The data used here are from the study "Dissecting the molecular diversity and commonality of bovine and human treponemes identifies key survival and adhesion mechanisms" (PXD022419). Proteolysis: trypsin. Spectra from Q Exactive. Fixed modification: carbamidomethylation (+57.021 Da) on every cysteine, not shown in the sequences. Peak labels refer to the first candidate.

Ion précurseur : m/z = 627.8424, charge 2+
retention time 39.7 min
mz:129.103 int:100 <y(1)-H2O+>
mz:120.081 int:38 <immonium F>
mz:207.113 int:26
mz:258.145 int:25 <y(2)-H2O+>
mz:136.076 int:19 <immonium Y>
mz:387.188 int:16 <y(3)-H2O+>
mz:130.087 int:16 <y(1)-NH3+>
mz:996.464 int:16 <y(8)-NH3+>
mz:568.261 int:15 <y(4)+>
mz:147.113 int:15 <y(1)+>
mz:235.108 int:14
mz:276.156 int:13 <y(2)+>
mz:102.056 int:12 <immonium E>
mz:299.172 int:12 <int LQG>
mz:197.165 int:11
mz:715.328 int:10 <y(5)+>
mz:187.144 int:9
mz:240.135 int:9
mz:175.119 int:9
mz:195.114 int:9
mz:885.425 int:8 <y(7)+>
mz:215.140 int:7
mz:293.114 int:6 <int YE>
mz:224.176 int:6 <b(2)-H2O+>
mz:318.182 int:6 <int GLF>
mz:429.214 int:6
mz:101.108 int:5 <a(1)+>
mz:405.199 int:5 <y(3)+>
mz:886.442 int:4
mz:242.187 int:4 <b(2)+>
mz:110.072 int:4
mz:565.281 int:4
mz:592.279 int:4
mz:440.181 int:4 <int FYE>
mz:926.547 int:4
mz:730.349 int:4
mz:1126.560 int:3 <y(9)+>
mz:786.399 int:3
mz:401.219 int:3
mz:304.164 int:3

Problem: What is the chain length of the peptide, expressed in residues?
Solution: Its length is 10 residues.

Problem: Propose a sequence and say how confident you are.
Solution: KLQGLFYEEK
Conf.: 99%

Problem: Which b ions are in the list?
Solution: b2.

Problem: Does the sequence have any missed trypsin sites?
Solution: 1 (after K1).